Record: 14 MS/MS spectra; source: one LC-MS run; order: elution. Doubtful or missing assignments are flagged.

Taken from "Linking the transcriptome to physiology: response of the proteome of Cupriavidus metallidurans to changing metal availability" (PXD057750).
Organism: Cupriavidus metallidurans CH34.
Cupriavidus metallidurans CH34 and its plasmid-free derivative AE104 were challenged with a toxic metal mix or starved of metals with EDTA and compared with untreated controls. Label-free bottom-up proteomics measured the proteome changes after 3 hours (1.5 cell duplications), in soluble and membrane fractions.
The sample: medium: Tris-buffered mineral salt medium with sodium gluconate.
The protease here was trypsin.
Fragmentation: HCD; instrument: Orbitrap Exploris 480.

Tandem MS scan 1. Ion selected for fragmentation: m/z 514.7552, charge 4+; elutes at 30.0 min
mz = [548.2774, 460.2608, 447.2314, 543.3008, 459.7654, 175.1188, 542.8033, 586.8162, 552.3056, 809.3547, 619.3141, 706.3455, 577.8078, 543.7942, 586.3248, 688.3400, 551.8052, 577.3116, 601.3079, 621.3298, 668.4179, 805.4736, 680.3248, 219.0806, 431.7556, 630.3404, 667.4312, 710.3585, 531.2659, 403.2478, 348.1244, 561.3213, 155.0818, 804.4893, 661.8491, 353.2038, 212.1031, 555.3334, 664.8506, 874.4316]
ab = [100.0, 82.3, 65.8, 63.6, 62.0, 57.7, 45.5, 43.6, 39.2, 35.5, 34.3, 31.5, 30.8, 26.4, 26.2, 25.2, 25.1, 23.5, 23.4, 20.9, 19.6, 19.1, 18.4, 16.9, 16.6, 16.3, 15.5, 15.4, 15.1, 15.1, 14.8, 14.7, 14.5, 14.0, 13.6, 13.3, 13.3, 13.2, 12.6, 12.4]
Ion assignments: {"175.1188": "y1 +R", "447.2314": "y4 +GTN", "548.2774": "y5 +T", "619.3141": "y6 +A", "706.3455": "y7 +S", "555.3334": "b5", "668.4179": "b6 +L", "805.4736": "b7 +H", "431.7556": "b8^2+ +G", "460.2608": "b9^2+ +G", "552.3056": "b11^2+ +PS", "601.3079": "y6-H2O", "688.3400": "y7-H2O", "543.3008": "b11-H2O^2+", "543.7942": "b11-NH3^2+", "586.8162": "b12-H2O^2+", "155.0818": "internal-GP", "212.1031": "internal-GGP"}
Candidate peptides: {"RVLGQ[+0.9840]LHGGPSSC[+57.0215]SATGTNR": "fairly confident, 90%"}
Source protein: Protease 1 (P15636)
Residues: 409-428
Order taken from the database: R1-Q5, P10-S11, S12-C13, G17-N19

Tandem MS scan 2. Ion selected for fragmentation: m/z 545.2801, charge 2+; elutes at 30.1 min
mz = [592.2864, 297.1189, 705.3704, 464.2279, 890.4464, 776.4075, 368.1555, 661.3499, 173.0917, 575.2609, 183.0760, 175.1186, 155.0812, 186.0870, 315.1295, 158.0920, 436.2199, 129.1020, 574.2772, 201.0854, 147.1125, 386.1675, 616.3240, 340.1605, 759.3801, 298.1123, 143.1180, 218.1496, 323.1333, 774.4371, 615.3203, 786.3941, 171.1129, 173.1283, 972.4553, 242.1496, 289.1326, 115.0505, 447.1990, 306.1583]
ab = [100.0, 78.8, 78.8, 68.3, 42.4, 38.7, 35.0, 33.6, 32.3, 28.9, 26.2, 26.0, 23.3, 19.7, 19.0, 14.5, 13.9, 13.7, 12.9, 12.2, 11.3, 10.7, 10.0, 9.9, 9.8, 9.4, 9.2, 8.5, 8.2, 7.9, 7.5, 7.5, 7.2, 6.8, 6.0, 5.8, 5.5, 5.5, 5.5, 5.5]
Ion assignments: {"147.1125": "y1 +K", "218.1496": "y2 +A", "661.3499": "y7", "774.4371": "y8 +I", "115.0505": "b2 +GG", "129.1020": "y1-H2O", "298.1123": "b5-H2O"}
Candidate peptides: {"GGGGSIGADSIAK": "fairly confident, 90%"}
Source protein: Extra-cytoplasmic Solute Receptor protein (bug, Q1LR19)
Residues: 71-83
Order taken from the database: G3-S5, G7-I11

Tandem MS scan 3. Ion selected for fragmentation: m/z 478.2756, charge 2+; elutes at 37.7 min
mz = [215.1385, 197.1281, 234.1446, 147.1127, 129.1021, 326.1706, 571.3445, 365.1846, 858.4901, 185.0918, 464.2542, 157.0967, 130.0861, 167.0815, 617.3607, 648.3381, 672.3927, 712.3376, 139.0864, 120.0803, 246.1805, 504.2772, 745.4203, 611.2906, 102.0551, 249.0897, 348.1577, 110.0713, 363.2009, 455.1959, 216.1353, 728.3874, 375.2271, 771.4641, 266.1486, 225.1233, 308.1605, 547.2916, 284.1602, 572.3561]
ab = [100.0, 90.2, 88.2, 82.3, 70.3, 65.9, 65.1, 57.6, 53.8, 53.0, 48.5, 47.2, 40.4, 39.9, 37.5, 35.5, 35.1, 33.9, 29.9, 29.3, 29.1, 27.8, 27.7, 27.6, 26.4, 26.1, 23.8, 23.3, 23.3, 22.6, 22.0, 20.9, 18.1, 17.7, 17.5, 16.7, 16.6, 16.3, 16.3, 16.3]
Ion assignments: {"147.1127": "y1 +K", "246.1805": "y2 +V", "375.2271": "y3 +E", "571.3445": "y5 +PV", "672.3927": "y6 +T", "771.4641": "y7 +V", "858.4901": "y8 +S", "185.0918": "b2 +PS", "284.1602": "b3 +V", "129.1021": "y1-H2O", "130.0861": "y1-NH3", "167.0815": "b2-H2O", "266.1486": "b3-H2O", "464.2542": "b5-H2O", "157.0967": "a2", "308.1605": "internal-PVE-H2O", "326.1706": "internal-PVE", "102.0551": "imm E"}
Candidate peptides: {"PSVTPVEVK": "confident, 99%"}
Source protein: Phosphonopyruvate decarboxylase (ppd, Q1LMD8)
Residues: 370-378
Order taken from the database: P5-V6

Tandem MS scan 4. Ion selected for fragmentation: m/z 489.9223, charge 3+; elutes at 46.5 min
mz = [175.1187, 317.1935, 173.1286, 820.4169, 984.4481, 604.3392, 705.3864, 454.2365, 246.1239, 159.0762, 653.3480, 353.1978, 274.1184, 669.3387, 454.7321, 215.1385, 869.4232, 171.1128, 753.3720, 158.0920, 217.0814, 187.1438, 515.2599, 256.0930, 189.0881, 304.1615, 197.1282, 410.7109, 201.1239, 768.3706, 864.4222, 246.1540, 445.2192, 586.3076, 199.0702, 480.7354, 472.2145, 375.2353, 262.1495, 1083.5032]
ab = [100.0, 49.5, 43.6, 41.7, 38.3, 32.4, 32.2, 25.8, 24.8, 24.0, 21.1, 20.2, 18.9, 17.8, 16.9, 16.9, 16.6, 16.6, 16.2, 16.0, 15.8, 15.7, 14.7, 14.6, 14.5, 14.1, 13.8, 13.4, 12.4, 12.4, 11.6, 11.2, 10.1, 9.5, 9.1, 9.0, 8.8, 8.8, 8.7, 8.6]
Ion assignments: {"175.1187": "y1 +R", "246.1540": "y2 +A", "653.3480": "y6", "768.3706": "y7 +D", "869.4232": "y8 +T", "984.4481": "y9 +D", "1083.5032": "y10 +V", "171.1128": "b2 +GI", "158.0920": "y1-NH3"}
Candidate peptides: {"GILTVDTDAQAHAR": "confident, 98%"}
Source protein: 6,7-dimethyl-8-ribityllumazine synthase (ribH, Q1LJV9)
Residues: 116-129
Order taken from the database: G1-I2, L3-T4, A9-H12

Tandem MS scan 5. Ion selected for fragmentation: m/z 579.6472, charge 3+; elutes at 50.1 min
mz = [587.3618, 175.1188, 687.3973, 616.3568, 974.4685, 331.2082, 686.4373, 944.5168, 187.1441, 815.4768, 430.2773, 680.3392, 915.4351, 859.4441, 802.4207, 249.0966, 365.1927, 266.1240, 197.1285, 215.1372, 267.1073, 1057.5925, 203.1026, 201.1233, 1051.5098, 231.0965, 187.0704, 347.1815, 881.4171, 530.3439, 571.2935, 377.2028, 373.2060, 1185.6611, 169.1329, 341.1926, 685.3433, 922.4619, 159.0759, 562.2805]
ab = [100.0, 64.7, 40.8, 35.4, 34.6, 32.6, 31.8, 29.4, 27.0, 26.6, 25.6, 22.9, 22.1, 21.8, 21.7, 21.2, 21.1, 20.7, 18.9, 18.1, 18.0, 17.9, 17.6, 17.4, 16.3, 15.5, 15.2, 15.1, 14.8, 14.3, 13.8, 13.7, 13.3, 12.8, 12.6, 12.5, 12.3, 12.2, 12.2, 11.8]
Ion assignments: {"175.1188": "y1 +R", "530.3439": "y4 +GK[+57.0215]L", "587.3618": "y5 +G", "686.4373": "y6 +V", "815.4768": "y7 +E", "944.5168": "y8 +E", "1057.5925": "y9 +I", "1185.6611": "y10 +Q", "215.1372": "b2 +LT", "680.3392": "b6", "922.4619": "b8 +IE", "1051.5098": "b9 +E", "197.1285": "b2-H2O", "187.1441": "a2", "249.0966": "internal-EH-H2O", "266.1240": "internal-HQ", "267.1073": "internal-EH"}
Candidate peptides: {"LTAEHQIEEVGGK[+57.0215]LR": "leaning, 70%"}

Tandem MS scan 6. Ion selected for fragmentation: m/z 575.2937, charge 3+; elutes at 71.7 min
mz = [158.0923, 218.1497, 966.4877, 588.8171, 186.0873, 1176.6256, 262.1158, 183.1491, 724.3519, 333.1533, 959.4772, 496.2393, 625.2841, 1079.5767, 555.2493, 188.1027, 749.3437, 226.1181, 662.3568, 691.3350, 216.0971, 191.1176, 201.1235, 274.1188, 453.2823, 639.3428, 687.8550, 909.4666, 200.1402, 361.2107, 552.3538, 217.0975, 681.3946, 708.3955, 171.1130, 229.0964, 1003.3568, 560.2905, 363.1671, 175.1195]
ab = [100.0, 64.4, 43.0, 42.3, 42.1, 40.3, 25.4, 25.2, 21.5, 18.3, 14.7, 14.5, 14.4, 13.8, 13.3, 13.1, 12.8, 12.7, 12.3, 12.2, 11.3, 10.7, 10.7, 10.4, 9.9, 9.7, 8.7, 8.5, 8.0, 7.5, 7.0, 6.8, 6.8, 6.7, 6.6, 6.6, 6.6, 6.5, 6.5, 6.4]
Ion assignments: {"218.1497": "y2 +AK", "496.2393": "y4 +YD", "625.2841": "y5 +E", "724.3519": "y6 +V", "909.4666": "y7 +K[+57.0215]", "966.4877": "y8 +G", "1079.5767": "y9 +I", "1176.6256": "y10 +P", "588.8171": "y10^2+", "639.3428": "y11^2+ +T", "186.0873": "b2 +NA", "333.1533": "b3 +F", "200.1402": "y2-H2O", "201.1235": "y2-NH3", "687.8550": "y12-NH3^2+", "158.0923": "a2", "171.1130": "internal-IG", "188.1027": "internal-NT-CO", "216.0971": "internal-NT", "363.1671": "internal-FNT", "453.2823": "internal-PIGK[+57.0215]", "552.3538": "internal-PIGK[+57.0215]V", "681.3946": "internal-PIGK[+57.0215]VE"}
Candidate peptides: {"NAFNTPIGK[+57.0215]VEYDAK": "fairly confident, 90%"}
Source protein: Leucine/isoleucine/valine transporter subunit, periplasmic-binding component of ABC superfamily (livK1, Q1LKG9)
Residues: 338-352
Order taken from the database: N1-A2, Y12-D13, A14-K15

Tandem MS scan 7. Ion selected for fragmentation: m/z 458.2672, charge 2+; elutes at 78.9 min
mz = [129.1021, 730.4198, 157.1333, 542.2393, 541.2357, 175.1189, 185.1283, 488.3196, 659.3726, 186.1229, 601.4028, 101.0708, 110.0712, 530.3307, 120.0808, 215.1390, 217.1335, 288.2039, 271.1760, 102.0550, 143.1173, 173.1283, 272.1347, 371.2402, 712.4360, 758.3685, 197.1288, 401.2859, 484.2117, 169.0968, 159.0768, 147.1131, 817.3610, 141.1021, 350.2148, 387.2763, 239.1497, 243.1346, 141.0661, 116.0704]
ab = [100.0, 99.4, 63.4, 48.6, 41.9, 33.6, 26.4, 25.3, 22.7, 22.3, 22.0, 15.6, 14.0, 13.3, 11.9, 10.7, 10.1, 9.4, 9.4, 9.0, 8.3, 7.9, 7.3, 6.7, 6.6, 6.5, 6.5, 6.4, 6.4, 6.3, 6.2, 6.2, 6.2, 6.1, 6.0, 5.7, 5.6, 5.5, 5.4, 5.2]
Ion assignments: {"175.1189": "y1 +R", "288.2039": "y2 +L", "401.2859": "y3 +L", "530.3307": "y4 +E", "659.3726": "y5 +E", "730.4198": "y6 +A", "186.1229": "b2 +GK", "271.1760": "y2-NH3", "169.0968": "b2-NH3", "239.1497": "b3-H2O", "102.0550": "imm E"}
Candidate peptides: {"GKAEELLR": "confident, 99%"}
Source protein: Elongation factor Ts (tsf, Q1LNF7)
Residues: 35-42
Order taken from the database: G1-K2

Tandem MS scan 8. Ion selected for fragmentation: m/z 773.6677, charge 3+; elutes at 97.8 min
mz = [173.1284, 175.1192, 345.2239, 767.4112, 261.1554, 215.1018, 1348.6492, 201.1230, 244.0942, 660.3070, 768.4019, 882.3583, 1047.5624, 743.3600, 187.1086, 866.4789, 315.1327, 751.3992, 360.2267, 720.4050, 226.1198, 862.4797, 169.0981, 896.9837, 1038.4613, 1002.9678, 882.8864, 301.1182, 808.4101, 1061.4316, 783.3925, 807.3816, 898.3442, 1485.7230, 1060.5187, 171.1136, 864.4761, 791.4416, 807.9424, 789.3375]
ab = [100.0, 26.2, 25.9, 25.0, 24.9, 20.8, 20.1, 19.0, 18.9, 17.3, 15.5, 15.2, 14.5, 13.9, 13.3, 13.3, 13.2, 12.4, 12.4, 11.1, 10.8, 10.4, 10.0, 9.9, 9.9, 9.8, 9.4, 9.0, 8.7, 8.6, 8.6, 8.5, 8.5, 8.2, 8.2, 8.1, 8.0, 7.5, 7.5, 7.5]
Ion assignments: {"175.1192": "y1 +R", "660.3070": "y8", "807.3816": "y9 +F", "789.3375": "y17^2+", "882.3583": "y19^2+ +AD", "1038.4613": "y22^2+ +AQI", "244.0942": "b2 +NE", "315.1327": "b3 +A"}
Candidate peptides: {"NEAQIADAFADTGADFGGAAGGDR plus a sodium ion in place of a proton (+21.982 Da), site not determined": "tentative, 40%"}

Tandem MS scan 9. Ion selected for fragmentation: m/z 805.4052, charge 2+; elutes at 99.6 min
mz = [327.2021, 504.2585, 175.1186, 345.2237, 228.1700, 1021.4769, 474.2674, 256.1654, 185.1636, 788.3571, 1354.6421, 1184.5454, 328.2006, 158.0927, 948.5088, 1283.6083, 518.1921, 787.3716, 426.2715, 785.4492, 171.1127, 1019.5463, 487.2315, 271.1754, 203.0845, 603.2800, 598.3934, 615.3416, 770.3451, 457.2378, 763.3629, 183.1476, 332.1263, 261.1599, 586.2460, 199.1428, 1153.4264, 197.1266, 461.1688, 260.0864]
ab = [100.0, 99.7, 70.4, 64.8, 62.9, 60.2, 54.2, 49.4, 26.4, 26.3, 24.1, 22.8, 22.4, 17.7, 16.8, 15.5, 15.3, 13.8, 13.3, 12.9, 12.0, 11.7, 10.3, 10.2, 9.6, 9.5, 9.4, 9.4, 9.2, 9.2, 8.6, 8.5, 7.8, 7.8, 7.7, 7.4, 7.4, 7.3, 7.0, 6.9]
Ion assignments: {"175.1186": "y1 +R", "504.2585": "y4 +PMT", "1021.4769": "y9", "1184.5454": "y10 +Y", "1283.6083": "y11 +V", "1354.6421": "y12 +A", "256.1654": "b2 +[+57.0215]-VV", "327.2021": "b3 +A", "426.2715": "b4 +V", "158.0927": "y1-NH3", "487.2315": "y4-NH3", "228.1700": "a2", "171.1127": "internal-VA"}
Candidate peptides: {"[+57.0215]-VVAVYPGTFDPMTR": "doubtful, 35%"}

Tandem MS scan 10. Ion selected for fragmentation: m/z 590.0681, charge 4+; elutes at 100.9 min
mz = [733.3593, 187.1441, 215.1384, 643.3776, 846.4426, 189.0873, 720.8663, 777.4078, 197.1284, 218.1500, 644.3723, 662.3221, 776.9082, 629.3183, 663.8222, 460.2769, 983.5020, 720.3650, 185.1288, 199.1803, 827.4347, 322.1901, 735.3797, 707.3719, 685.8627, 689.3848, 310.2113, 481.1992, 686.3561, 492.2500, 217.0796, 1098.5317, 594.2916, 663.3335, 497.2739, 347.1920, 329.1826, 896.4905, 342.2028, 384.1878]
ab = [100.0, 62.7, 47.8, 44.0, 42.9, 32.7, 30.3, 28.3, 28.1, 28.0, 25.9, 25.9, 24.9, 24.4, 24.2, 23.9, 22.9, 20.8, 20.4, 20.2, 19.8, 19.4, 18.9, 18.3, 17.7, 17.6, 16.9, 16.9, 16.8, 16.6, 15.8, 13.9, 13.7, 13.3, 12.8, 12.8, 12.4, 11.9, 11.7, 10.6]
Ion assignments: {"218.1500": "y2 +AK", "347.1920": "y3 +E", "460.2769": "y4 +L", "689.3848": "y6 +TQ", "217.0796": "b2 +DT", "629.3183": "b11^2+", "685.8627": "b12^2+ +L", "735.3797": "b13^2+ +V", "329.1826": "y3-H2O", "189.0873": "a2", "322.1901": "internal-AHL"}
Candidate peptides: {"DTFNK[+57.0215]SSLVAHLVAQTQLEAK": "doubtful, 25%", "DTFNKSSLVAH[+57.0215]LVAQTQLEAK": "doubtful, 5%"}
Same sequence; the site is what is uncertain.

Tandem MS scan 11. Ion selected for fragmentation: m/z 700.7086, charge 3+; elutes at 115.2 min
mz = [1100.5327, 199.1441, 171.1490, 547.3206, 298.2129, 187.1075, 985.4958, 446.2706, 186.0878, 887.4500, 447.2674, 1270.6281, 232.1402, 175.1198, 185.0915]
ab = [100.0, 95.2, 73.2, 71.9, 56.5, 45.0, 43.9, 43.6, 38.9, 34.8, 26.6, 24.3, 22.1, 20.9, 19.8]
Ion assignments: {"175.1198": "y1 +R", "232.1402": "y2 +G", "446.2706": "y4 +TL", "547.3206": "y5 +T", "985.4958": "y10", "1100.5327": "y11 +D", "1270.6281": "y13 +GI", "199.1441": "b2 +VV", "298.2129": "b3 +V", "171.1490": "a2", "186.0878": "internal-QG"}
Candidate peptides: {"VVVVTGFQGIDGD[-18.0106]GNITTLGR": "doubtful, 35%"}

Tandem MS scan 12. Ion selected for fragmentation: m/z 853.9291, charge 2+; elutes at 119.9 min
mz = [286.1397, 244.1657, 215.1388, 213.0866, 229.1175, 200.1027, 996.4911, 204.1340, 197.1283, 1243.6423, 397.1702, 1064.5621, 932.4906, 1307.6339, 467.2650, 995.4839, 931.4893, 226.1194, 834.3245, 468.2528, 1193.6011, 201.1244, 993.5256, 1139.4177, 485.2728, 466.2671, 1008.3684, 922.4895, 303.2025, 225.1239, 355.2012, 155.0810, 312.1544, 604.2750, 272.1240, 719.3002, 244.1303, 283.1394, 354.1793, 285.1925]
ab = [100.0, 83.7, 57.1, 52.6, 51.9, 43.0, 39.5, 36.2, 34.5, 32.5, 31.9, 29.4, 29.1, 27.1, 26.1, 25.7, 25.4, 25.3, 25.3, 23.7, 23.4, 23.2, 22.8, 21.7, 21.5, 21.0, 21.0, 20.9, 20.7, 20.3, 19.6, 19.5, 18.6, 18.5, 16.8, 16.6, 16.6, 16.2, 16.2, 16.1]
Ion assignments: {"204.1340": "y2 +GK", "303.2025": "y3 +V", "466.2671": "y4 +Y", "922.4895": "y8", "993.5256": "y9 +A", "1064.5621": "y10 +A", "1193.6011": "y11 +E", "285.1925": "y3-H2O", "225.1239": "b2-H2O", "397.1702": "b4-H2O", "215.1388": "a2", "272.1240": "internal-N[+0.9840]GV", "286.1397": "internal-LN[+0.9840]G"}
Candidate peptides: {"ELN[+0.9840]GVEAALDDLYVGK": "fairly confident, 90%"}
Source protein: prephenate dehydrogenase (tyrA, Q1LQH2)
Residues: 134-149
Order taken from the database: E1-V5, L9-L12, G15-K16

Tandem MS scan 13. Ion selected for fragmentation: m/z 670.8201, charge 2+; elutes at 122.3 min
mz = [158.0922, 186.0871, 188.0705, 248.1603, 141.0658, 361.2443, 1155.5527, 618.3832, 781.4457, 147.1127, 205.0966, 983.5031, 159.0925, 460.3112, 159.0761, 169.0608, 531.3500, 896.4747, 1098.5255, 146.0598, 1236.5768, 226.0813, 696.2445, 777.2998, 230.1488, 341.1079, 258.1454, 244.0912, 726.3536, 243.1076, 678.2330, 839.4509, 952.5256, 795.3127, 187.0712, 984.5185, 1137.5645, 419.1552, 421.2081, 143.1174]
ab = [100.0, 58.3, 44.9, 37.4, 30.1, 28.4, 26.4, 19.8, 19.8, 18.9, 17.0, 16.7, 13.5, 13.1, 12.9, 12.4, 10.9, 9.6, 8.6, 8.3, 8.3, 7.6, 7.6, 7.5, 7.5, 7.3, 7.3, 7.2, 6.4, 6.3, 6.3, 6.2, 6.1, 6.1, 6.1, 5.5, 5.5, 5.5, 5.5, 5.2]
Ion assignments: {"147.1127": "y1 +K", "248.1603": "y2 +T", "361.2443": "y3 +I", "460.3112": "y4 +V", "531.3500": "y5 +A", "618.3832": "y6 +S", "781.4457": "y7 +Y", "896.4747": "y8 +D", "983.5031": "y9 +S", "1098.5255": "y10 +D", "1155.5527": "y11 +G", "186.0871": "b2 +NA", "243.1076": "b3 +G", "230.1488": "y2-H2O", "169.0608": "b2-NH3", "226.0813": "b3-NH3", "341.1079": "b4-NH3", "158.0922": "a2", "141.0658": "internal-SA-H2O", "159.0761": "internal-SA", "244.0912": "internal-AGD", "258.1454": "internal-SAV", "421.2081": "internal-YSAV"}
Candidate peptides: {"NAGDSDYSAVITK": "confident, 99%"}
Source protein: Leucine/isoleucine/valine transporter subunit, periplasmic-binding component of ABC superfamily (livK1, Q1LKG9)
Residues: 205-217
Order taken from the database: N1-A2

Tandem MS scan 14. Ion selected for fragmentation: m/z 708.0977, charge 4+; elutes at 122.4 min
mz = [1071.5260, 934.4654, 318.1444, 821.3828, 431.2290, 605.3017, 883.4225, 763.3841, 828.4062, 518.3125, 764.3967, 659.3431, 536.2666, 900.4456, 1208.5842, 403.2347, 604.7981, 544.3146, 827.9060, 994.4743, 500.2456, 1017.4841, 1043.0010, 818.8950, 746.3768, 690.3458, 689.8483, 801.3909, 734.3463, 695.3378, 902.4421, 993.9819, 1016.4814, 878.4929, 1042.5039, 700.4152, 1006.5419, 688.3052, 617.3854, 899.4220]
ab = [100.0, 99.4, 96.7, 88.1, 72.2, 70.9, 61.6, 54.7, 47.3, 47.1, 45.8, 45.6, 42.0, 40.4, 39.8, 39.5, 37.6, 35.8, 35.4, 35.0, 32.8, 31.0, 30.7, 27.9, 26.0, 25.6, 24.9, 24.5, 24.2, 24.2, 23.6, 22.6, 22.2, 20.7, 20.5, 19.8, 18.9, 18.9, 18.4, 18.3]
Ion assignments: {"605.3017": "y5", "734.3463": "y6 +E", "821.3828": "y7 +S", "934.4654": "y8 +L", "1071.5260": "y9 +H", "536.2666": "y9^2+", "1208.5842": "y10 +H", "604.7981": "y10^2+", "689.8483": "y12^2+ +GL", "763.3841": "y13^2+ +F", "827.9060": "y14^2+ +E", "993.9819": "y17^2+ +GFQ", "1042.5039": "y18^2+ +P", "695.3378": "y18^3+", "318.1444": "b3 +PGY", "431.2290": "b4 +L", "544.3146": "b5 +I", "659.3431": "b6 +D", "746.3768": "b7 +S", "900.4456": "b9 +PG", "818.8950": "y14-H2O^2+", "883.4225": "y15-NH3^2+", "403.2347": "a4", "690.3458": "y12^2+ iso1", "828.4062": "y14^2+ iso1", "1043.0010": "y18^2+ iso1"}
Candidate peptides: {"PGYLIDSPGFQEFGLHHLSEGMLER": "confident, 99%"}
Source protein: Small ribosomal subunit biogenesis GTPase RsgA (rsgA, Q1LK73)
Residues: 242-266
Order taken from the database: P1-Y3, F10-Q11, G14-L15, G21-R25